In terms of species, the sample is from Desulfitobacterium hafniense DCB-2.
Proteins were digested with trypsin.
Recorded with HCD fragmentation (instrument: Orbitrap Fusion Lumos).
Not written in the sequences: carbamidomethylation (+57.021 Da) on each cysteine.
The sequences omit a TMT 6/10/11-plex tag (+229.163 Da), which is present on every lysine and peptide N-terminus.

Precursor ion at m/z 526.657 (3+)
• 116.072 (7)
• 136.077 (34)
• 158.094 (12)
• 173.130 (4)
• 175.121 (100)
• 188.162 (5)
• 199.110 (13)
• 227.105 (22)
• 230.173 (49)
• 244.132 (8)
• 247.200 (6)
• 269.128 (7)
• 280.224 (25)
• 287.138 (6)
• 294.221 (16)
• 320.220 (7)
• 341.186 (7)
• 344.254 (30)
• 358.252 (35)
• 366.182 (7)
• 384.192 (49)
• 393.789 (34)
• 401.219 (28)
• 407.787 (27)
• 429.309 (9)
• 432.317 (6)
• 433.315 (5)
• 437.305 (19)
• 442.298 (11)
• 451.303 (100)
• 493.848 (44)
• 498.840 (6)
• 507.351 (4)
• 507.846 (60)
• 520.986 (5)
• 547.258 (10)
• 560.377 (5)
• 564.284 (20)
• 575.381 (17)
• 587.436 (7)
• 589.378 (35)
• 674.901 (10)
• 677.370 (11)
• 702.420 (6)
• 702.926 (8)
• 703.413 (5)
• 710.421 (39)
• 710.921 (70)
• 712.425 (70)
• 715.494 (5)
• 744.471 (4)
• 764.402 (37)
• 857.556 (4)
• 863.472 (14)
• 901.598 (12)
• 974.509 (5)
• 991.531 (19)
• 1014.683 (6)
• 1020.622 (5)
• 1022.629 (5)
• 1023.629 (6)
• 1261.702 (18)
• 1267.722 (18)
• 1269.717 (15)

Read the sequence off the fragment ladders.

In neutral form, the 3+ precursor at m/z 526.657 has a mass of 1576.949 Da.

Here is the y series, read from the C-terminus and starting from water plus a proton (19.018):
y1 175.121: +156.103 = R
y3 401.219: +226.098 = a gap (could be E + P, in either order)
y4 564.284: +163.065 = Y
y5 677.370: +113.086 = L/I
y6 764.402: +87.032 = S
y7 863.472: +99.070 = V
y8 991.531: +128.059 = Q
From the last y ion to the whole peptide (MH+): 586.43 = K(+229.16) with the terminal +229.16

Beginning at a proton (1.007), read the b ions from the N-terminus:
b1 587.436: +586.429 = K(+229.16) with the terminal +229.16
b2 715.494: +128.058 = Q
b4 901.598: +186.104 = a gap (could be S + V, in either order)
b5 1014.683: +113.085 = L/I

What the steps support is KQVSLY[gap 226.098]R; they leave the rest open. L stands for leucine or isoleucine, which have the same mass.

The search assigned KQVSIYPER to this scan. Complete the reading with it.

PE accounts for the 226.098 gap (calc. 226.095).
Peptide mass: 1576.934 Da (calculated).

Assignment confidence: confident
Labelled peaks: 175.121 y(1); 401.219 y(3); 564.284 y(4); 677.370 y(5); 764.402 y(6); 863.472 y(7); 991.531 y(8); 587.436 b(1); 294.221 b(1)++; 715.494 b(2); 358.252 b(2)++; 407.787 b(3)++; 901.598 b(4); 451.303 b(4)++; 1014.683 b(5); 507.846 b(5)++; 589.378 b(6)++; 158.094 y(1)-NH3; 287.138 y(2)-NH3; 384.192 y(3)-NH3; 547.258 y(4)-NH3; 974.509 y(8)-NH3; 442.298 b(4)-H2O++; 498.840 b(5)-H2O++; 520.986 p-NH3+++; 199.110 int PE-CO; 227.105 int PE; 136.077 imm(Y); 230.173 intact tag